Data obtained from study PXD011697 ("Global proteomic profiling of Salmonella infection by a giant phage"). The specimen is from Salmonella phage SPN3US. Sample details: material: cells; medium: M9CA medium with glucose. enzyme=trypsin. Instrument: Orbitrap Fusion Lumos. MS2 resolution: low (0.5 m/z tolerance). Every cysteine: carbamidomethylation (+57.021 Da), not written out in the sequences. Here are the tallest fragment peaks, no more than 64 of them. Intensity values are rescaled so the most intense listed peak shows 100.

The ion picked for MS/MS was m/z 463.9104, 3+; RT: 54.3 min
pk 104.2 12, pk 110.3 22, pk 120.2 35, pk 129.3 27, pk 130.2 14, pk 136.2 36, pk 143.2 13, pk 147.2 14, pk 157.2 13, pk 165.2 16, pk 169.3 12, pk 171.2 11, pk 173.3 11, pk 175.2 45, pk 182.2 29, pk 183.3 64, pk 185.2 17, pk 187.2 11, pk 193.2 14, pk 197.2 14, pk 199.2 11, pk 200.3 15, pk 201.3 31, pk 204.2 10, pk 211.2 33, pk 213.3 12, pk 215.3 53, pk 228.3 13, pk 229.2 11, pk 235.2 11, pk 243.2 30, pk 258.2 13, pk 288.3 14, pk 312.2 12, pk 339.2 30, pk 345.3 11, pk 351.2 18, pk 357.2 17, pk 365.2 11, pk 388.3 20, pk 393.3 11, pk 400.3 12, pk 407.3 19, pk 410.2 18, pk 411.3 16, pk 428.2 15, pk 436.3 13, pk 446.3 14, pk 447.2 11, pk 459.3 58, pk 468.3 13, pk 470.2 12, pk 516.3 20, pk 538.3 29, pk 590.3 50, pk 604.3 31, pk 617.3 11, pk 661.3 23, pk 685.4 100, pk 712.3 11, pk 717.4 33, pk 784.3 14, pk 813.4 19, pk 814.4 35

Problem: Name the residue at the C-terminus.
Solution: It is arginine (R).

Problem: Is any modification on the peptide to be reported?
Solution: Modifications to report: none.

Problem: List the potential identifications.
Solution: EVQALSTAMANVR
How sure: 99%

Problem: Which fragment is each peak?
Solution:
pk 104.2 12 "imm. M", pk 110.3 22 "n/a", pk 120.2 35 "n/a", pk 129.3 27 "n/a", pk 130.2 14 "n/a", pk 136.2 36 "n/a", pk 143.2 13 "n/a", pk 147.2 14 "n/a", pk 157.2 13 "n/a", pk 165.2 16 "n/a", pk 169.3 12 "n/a", pk 171.2 11 "n/a", pk 173.3 11 "n/a", pk 175.2 45 "y1", pk 182.2 29 "n/a", pk 183.3 64 "n/a", pk 185.2 17 "n/a", pk 187.2 11 "n/a", pk 193.2 14 "n/a", pk 197.2 14 "n/a", pk 199.2 11 "n/a", pk 200.3 15 "n/a", pk 201.3 31 "a2", pk 204.2 10 "n/a", pk 211.2 33 "n/a", pk 213.3 12 "n/a", pk 215.3 53 "n/a", pk 228.3 13 "n/a", pk 229.2 11 "n/a", pk 235.2 11 "n/a", pk 243.2 30 "n/a", pk 258.2 13 "n/a", pk 288.3 14 "n/a", pk 312.2 12 "n/a", pk 339.2 30 "b3-H2O", pk 345.3 11 "n/a", pk 351.2 18 "n/a", pk 357.2 17 "b3", pk 365.2 11 "b7^2", pk 388.3 20 "y3", pk 393.3 11 "n/a", pk 400.3 12 "n/a", pk 407.3 19 "n/a", pk 410.2 18 "b4-H2O", pk 411.3 16 "n/a", pk 428.2 15 "b4", pk 436.3 13 "n/a", pk 446.3 14 "n/a", pk 447.2 11 "n/a", pk 459.3 58 "y4", pk 468.3 13 "n/a", pk 470.2 12 "n/a", pk 516.3 20 "n/a", pk 538.3 29 "n/a", pk 590.3 50 "y5", pk 604.3 31 "n/a", pk 617.3 11 "n/a", pk 661.3 23 "y6", pk 685.4 100 "n/a", pk 712.3 11 "n/a", pk 717.4 33 "n/a", pk 784.3 14 "n/a", pk 813.4 19 "n/a", pk 814.4 35 "n/a"